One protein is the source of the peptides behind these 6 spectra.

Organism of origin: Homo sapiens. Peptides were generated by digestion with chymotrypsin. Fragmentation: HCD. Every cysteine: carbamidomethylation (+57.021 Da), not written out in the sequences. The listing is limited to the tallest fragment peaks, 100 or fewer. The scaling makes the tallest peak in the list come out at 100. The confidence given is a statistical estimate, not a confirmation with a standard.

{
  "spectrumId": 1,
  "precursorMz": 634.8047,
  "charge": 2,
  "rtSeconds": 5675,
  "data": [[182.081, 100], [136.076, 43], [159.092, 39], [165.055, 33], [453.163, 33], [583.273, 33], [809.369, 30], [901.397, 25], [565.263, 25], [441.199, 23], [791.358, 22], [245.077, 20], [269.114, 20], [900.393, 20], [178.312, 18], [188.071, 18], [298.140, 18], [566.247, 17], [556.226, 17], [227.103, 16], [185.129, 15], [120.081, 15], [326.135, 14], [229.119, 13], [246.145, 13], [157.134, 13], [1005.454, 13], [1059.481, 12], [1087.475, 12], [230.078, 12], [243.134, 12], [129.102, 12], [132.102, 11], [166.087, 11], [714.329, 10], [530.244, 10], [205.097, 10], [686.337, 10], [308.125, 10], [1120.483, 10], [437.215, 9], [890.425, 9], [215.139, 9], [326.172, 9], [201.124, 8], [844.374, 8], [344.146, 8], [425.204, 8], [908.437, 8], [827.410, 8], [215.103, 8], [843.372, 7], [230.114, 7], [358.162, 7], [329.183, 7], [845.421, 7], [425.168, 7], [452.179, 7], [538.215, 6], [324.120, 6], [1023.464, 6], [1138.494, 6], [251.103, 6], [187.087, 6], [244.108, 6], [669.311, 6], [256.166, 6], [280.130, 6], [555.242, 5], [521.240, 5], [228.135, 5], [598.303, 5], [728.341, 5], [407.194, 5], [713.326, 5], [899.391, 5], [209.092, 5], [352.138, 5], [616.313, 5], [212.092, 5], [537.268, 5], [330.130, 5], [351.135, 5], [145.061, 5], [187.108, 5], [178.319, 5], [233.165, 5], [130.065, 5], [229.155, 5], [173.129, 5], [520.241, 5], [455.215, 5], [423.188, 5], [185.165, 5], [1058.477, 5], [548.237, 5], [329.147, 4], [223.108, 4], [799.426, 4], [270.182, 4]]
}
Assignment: QPDELPEVDNL
How sure: near certain, 99%
Ions assigned: y1 = 132.102 | b2-17 = 209.092 | y2-18 = 228.135 | y2-17 = 229.119 | y2 = 246.145 | b3-17 = 324.120 | int. PEV = 326.172 | int. VDN = 329.147 | y3-17 = 344.146 | int. DEL = 358.162 | int. PEVD = 441.199 | b4-18 = 452.179 | b4-17 = 453.163 | int. PDEL = 455.215 | int. PEVDN = 555.242 | b5-18 = 565.263 | b5-17 = 566.247 | b5 = 583.273 | y6-17 = 669.311 | y6 = 686.337 | b7-18 = 791.358 | y7 = 799.426 | b7 = 809.369 | b8-18 = 890.425 | b8 = 908.437 | b9-18 = 1005.454 | b9 = 1023.464 | b10-17 = 1120.483

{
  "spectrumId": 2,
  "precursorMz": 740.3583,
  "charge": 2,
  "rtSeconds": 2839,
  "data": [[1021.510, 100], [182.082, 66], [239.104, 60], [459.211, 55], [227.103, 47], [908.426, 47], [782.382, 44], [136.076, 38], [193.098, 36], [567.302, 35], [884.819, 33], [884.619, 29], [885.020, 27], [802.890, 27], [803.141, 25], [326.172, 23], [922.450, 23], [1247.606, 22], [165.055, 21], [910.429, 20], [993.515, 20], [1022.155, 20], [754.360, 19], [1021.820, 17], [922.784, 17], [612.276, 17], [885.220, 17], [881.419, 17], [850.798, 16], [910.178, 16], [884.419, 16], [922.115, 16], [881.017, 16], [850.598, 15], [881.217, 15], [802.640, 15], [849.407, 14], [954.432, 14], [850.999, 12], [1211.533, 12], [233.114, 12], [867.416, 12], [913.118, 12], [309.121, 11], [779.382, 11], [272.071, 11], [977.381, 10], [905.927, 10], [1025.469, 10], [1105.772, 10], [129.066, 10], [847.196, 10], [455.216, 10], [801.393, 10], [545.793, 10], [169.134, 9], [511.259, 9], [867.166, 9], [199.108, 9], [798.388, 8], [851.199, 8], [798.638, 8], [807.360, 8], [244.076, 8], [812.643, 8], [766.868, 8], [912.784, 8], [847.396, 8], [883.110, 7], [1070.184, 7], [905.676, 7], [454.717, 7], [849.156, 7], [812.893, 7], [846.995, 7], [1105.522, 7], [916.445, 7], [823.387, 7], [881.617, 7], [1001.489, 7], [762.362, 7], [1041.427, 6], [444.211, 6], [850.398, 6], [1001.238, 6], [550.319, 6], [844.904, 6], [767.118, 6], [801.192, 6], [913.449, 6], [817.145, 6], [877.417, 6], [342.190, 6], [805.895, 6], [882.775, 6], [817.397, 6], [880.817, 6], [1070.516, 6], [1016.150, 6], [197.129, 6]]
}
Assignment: NRAPQPDELPEVD
How sure: near certain, 99%
Ions assigned: y2 = 233.114 | b3 = 342.190 | b8^2 = 454.717 | y4 = 459.211 | b9^2 = 511.259 | b5 = 567.302 | b7-17 = 762.362 | b7 = 779.382 | b8 = 908.426 | a9 = 993.515 | b9 = 1021.510 | b11 = 1247.606

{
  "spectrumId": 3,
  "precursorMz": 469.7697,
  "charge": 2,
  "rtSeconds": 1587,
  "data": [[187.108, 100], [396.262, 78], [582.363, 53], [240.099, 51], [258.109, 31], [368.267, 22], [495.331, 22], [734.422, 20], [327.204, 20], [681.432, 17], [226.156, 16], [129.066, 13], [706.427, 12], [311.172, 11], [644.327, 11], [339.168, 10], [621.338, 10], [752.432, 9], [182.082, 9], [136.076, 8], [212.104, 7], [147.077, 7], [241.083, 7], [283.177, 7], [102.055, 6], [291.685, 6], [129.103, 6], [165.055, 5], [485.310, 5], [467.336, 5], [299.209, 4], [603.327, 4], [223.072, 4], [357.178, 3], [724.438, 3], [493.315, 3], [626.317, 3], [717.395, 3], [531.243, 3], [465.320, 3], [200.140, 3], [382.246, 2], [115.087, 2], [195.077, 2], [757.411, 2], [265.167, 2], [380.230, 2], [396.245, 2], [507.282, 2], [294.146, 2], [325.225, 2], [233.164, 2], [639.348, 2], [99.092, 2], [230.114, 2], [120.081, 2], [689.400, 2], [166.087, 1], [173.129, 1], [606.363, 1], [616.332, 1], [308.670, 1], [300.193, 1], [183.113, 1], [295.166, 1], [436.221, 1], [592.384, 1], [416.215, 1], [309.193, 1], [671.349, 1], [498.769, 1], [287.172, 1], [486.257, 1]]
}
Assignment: EQVPKGLPA
How sure: near certain, 99%
Ions assigned: a1 = 102.055 | y2 = 187.108 | int. PK = 226.156 | a2 = 230.114 | b2-18 = 240.099 | b2-17 = 241.083 | b2 = 258.109 | int. PKG = 283.177 | y6^2 = 291.685 | int. KGL = 299.209 | y3 = 300.193 | b6-18^2 = 311.172 | int. VPK = 325.225 | b3-18 = 339.168 | b3 = 357.178 | int. VPKG = 382.246 | int. PKGL = 396.262 | b4-18 = 436.221 | y5 = 485.310 | int. PKGLP = 493.315 | y6 = 582.363 | b6-18 = 621.338 | b6 = 639.348 | y7 = 681.432 | a7 = 724.438 | b7-18 = 734.422 | b7 = 752.432

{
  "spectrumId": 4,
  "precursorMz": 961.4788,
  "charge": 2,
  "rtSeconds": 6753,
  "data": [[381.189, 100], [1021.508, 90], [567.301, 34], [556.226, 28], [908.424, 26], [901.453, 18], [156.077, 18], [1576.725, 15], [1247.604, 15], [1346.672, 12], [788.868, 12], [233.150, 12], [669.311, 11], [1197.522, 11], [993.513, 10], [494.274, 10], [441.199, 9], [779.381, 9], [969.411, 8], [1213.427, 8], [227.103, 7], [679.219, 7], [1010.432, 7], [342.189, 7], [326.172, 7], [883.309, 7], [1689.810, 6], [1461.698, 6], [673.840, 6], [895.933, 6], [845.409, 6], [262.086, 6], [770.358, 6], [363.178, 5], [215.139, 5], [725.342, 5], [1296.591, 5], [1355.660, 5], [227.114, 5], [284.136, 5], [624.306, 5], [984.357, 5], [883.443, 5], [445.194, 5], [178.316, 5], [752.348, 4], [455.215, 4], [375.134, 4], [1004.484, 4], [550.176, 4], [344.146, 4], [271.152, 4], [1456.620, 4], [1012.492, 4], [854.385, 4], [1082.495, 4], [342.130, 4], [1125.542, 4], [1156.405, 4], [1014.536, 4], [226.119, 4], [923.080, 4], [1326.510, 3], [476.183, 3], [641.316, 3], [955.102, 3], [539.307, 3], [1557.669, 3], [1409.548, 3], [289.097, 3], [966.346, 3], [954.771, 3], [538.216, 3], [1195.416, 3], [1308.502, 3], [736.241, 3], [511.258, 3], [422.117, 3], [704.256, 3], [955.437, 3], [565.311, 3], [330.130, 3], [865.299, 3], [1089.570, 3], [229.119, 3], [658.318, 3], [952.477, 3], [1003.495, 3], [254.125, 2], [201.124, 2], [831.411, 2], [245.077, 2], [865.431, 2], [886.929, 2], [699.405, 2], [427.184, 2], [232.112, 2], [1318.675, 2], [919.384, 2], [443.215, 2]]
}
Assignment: NRAPQPDELPEVDN(deam)LTL
How sure: near certain, 99%
Ions assigned: int. EV-28 = 201.124 | y2-18 = 215.139 | int. PQ = 226.119 | int. PE = 227.103 | int. EV = 229.119 | y2 = 233.150 | int. DE = 245.077 | b2-17 = 254.125 | b2 = 271.152 | int. PEV = 326.172 | int. VDN(deam) = 330.130 | int. PDE = 342.130 | b3 = 342.189 | int. EVD = 344.146 | int. PEVD = 441.199 | int. VDN(deam)L = 443.215 | int. DN(deam)LT = 445.194 | int. PDEL = 455.215 | b9^2 = 511.258 | a5 = 539.307 | int. PEVDN(deam) = 556.226 | b5 = 567.301 | b11^2 = 624.306 | int. PEVDN(deam)L = 669.311 | b12^2 = 673.840 | b7 = 779.381 | b14^2 = 788.868 | b15^2 = 845.409 | y8-18 = 883.443 | b16-18^2 = 886.929 | b16^2 = 895.933 | y8 = 901.453 | b8 = 908.424 | prec-18^2 = 952.477 | a9 = 993.513 | b9-18 = 1003.495 | b9-17 = 1004.484 | y9 = 1014.536 | b9 = 1021.508 | b11 = 1247.604 | a12 = 1318.675 | b12 = 1346.672 | y12 = 1355.660 | b13 = 1461.698 | b14 = 1576.725 | b15 = 1689.810

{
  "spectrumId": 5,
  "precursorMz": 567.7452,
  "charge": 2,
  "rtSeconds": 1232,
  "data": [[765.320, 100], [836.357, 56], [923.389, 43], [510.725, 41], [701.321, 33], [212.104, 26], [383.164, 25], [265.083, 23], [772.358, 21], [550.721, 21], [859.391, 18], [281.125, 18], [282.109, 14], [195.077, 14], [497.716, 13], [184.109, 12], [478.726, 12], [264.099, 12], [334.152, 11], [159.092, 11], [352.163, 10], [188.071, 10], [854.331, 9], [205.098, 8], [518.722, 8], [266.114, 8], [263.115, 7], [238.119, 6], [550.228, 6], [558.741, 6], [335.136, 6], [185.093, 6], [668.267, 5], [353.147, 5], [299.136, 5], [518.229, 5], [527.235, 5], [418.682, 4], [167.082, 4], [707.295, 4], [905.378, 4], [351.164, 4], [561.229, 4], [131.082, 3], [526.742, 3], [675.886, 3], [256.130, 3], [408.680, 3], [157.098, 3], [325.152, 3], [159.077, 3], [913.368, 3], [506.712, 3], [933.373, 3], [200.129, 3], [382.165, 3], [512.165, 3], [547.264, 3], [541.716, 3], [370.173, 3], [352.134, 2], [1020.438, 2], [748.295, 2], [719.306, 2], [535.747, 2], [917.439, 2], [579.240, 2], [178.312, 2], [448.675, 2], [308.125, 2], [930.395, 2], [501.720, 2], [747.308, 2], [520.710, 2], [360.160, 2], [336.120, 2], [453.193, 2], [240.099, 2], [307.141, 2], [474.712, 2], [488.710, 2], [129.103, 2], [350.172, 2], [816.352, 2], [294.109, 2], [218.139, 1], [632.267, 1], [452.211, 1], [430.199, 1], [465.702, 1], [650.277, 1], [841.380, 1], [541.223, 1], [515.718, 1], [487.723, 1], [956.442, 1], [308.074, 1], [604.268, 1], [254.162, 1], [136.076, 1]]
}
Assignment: NPSAPRCM(ox)W
How sure: near certain, 99%
Ions assigned: int. SA-28 = 131.082 | int. PS-28 = 157.098 | int. SA = 159.077 | immonium W = 159.092 | int. PS-18 = 167.082 | a2 = 184.109 | int. PS = 185.093 | b2-17 = 195.077 | y1 = 205.098 | b2 = 212.104 | int. PSA-18 = 238.119 | int. PR = 254.162 | int. PSA = 256.130 | b3-18 = 281.125 | b3-17 = 282.109 | b3 = 299.136 | int. CM(ox) = 308.074 | y5-64^2 = 351.164 | y2 = 352.134 | b4-18 = 352.163 | b4-17 = 353.147 | b4 = 370.173 | y5^2 = 383.164 | y6^2 = 418.682 | y7-18^2 = 453.193 | b8^2 = 465.702 | y8-64^2 = 478.726 | y8-18^2 = 501.720 | y8^2 = 510.725 | y3 = 512.165 | prec-64^2 = 535.747 | prec-18^2 = 558.741 | int. PRCM(ox) = 561.229 | y4-64 = 604.268 | y4 = 668.267 | y5-64 = 701.321 | y5-17 = 748.295 | y5 = 765.320 | y6-64 = 772.358 | y6 = 836.357 | y7-64 = 859.391 | y7-18 = 905.378 | b8-17 = 913.368 | y7 = 923.389 | b8 = 930.395 | y8-64 = 956.442 | y8 = 1020.438

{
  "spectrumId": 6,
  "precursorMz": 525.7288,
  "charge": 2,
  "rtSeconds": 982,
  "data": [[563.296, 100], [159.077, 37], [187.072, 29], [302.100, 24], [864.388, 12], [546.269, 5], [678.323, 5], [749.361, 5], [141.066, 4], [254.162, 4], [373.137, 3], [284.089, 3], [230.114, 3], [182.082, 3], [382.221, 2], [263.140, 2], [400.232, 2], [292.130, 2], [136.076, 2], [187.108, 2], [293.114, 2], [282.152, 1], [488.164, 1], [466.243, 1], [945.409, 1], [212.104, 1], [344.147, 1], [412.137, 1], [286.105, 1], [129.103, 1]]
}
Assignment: DADADPRQY
How sure: near certain, 99%
Ions assigned: immonium Y = 136.076 | a2 = 159.077 | y1 = 182.082 | b2 = 187.072 | int. PR = 254.162 | y4^2 = 282.152 | b3-18 = 284.089 | y2-18 = 292.130 | y2-17 = 293.114 | b3 = 302.100 | b4 = 373.137 | int. PRQ = 382.221 | y3 = 466.243 | b5 = 488.164 | y4-17 = 546.269 | y4 = 563.296 | y5 = 678.323 | y6 = 749.361 | y7 = 864.388

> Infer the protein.
Monocyte differentiation antigen CD14 (CD14, P08571).

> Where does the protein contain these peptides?
DADADPRQY (74-82), NPSAPRCMW (266-274), EQVPKGLPA (289-297), NRAPQPDELPEVD (310-322), NRAPQPDELPEVDNLTL (310-326), QPDELPEVDNL (314-324).

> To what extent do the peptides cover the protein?
Coverage 12% (44/375 residues).